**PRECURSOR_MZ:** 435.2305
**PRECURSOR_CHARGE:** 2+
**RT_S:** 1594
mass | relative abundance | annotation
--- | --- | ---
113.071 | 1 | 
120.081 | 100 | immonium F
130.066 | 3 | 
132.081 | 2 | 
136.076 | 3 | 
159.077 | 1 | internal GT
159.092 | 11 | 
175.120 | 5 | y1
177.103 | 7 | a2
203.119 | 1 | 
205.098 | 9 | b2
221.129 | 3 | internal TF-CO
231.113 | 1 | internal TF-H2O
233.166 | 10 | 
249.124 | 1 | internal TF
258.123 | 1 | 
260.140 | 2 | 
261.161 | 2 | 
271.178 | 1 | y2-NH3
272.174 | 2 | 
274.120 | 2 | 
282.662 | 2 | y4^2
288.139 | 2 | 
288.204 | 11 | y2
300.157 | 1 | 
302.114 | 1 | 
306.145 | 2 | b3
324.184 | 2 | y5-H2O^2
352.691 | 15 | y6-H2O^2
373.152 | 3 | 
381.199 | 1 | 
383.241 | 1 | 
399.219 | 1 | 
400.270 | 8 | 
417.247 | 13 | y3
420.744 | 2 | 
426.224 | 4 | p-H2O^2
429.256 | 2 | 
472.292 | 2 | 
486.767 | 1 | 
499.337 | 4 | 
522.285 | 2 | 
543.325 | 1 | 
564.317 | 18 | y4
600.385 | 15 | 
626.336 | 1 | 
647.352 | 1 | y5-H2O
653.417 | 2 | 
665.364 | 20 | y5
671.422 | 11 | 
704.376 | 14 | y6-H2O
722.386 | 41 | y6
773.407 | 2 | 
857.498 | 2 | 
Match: FGTFEIR, 0.99
Chemical formula: C41H60N10O11
Calculated monoisotopic mass: 868.4443 Da
Bond coverage: 6 of 6
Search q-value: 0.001
Specificity: one end was not made by the enzyme

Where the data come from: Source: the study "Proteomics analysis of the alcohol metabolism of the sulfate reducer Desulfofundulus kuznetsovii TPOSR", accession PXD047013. Sample from Desulfofundulus sp. TPOSR. Conditions of this sample: strain: TPOSR (DSM 110707); genome: GCF_011393055.1; material: cells; treatment: lactate (20 mM) as electron donor; time: mid-exponential phase. The enzyme used for digestion was trypsin. Spectra were acquired by HCD fragmentation; the instrument was Orbitrap Exploris 480.